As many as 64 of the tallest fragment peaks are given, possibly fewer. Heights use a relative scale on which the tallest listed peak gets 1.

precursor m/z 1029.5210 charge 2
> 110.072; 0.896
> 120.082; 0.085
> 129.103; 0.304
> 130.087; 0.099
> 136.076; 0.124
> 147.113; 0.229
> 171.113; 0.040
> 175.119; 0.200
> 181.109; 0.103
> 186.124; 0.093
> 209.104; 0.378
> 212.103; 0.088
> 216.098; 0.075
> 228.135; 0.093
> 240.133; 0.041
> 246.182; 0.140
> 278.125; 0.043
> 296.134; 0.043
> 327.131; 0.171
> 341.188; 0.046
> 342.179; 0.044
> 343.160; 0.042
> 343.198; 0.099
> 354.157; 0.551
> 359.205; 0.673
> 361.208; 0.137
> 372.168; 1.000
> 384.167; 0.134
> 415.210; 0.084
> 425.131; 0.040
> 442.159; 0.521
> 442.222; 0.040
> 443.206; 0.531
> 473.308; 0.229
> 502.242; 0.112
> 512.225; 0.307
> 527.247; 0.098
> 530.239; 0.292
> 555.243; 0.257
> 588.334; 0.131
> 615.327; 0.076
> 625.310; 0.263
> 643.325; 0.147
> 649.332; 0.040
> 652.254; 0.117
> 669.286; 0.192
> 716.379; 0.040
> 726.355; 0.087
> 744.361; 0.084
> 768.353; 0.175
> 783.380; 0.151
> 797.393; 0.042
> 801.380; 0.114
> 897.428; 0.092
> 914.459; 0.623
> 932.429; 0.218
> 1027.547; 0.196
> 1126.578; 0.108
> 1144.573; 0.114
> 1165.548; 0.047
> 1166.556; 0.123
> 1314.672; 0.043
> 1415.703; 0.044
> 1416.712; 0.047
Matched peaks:
immonium H	110.072
immonium F	120.082
y1-H2O	129.103
y1-NH3	130.087
y1	147.113
int. HA-CO	181.109
int. HA	209.104
int. PN	212.103
int. IN	228.135
y2	246.182
int. HAS-H2O	278.125
int. HAS	296.134
int. PND	327.131
int. DIN	343.160
y3-NH3	343.198
b3-H2O	354.157
b3	372.168
a4	415.210
int. PNDD	442.159
b4	443.206
y4	473.308
a5	502.242
b5-H2O	512.225
b5	530.239
int. PNDDI	555.243
y5	588.334
a6	615.327
b6-H2O	625.310
b6	643.325
y12-NH3++	649.332
int. PNDDIN	669.286
b7-H2O	726.355
b7	744.361
b8-H2O	783.380
b8	801.380
y8-NH3	897.428
y8	914.459
b9	932.429
y9	1027.547
b11-H2O	1126.578
b11	1144.573
y12	1314.672
y13	1415.703
y13 isotope	1416.712
Best hit: SFHASLTGMVLPNDDINVK [near certain]
Modifications: none | Chemical formula: C90H144N24O29S | Mass error: +1.1 ppm | Cleavages seen: 13 of 18 | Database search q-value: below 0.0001 | Protein match: Fatty acid synthase subunit beta (cel-2, V5IMJ4) | Protein positions: 1637-1655 | Protein's organism: Neurospora crassa | Precursor neutral mass: 2057.027 Da | Residues whose order the peaks leave open: S1-H3, P12-D14, I16-N17

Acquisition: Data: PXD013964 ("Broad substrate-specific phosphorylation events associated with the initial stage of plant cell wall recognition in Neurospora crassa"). The sample was prepared from Neurospora crassa. Sample conditions: strain: FGSC 2489; genotype: wild type; medium: Vogel's salts, pre-grown on 2% sucrose; treatment: cellobiose; dose: 0.5%; time: 2 minute. Proteins were proteolysed with trypsin. Measured on Q Exactive.